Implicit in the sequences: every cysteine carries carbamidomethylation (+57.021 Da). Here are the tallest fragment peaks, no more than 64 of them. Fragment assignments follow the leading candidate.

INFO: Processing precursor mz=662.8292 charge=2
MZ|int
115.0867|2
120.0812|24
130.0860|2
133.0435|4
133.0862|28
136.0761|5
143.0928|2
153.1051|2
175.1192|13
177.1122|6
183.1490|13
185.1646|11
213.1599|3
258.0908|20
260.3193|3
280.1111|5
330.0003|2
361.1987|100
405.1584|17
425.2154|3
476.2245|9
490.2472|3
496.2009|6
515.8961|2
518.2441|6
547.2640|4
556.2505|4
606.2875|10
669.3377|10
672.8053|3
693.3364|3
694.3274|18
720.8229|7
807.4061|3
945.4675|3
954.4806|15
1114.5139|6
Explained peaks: imm F = 120.0812 | imm C(cam) = 133.0435 | y1 = 175.1192 | a2 = 183.1490 | internal-PC = 258.0908 | y2 = 361.1987 | internal-PCF = 405.1584 | y3 = 476.2245 | a4 = 490.2472 | b4 = 518.2441 | y4 = 547.2640 | y9++ = 606.2875 | y5 = 694.3274 | y6 = 807.4061 | y7 = 954.4806 | y8 = 1114.5139
Call: LPCFIFAN(deam)WR - confident
Molecular formula: C64H89N15O14S | Precursor error: +0.3 ppm | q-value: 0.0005 | Organism: Trypanosoma brucei | Neutral mass: 1323.644 Da | Residues whose order the peaks leave open: none

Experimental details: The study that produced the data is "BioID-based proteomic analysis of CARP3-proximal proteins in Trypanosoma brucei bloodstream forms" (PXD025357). Organism(s): Trypanosoma brucei. Experimental condition: material: cells; time: bloodstream form. Protein digestion was performed with trypsin. Acquisition instrument: Q Exactive. Peaks come from MaxQuant's processed lists, in which most multiply charged fragments are given as 1+.